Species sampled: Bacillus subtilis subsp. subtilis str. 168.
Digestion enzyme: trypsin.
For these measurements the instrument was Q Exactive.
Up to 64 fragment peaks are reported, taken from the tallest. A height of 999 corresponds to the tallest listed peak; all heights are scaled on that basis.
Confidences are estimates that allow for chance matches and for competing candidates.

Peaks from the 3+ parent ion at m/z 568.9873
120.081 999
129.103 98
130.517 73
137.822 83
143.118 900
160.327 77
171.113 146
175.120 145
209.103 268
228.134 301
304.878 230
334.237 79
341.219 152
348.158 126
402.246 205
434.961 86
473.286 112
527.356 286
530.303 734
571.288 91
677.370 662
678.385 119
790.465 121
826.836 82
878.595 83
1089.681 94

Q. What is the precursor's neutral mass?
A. The calculation (m/z − 1.00728) × 3 returns 1703.940 Da.

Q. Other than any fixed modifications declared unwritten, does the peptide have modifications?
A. Modified: yes (oxidation on M8).

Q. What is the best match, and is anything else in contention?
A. GLGIINVM[+15.9949]TLFGAGAVR [confident, 99%]

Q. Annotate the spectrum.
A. F immonium (120.081), a2 (143.118), y6 (530.303), y7 (677.370), b3 (228.134), y4 (402.246), b4 (341.219), b2 (171.113), y1 (175.120), int(VM[+15.9949]T) (348.158), y8 (790.465), y5 (473.286)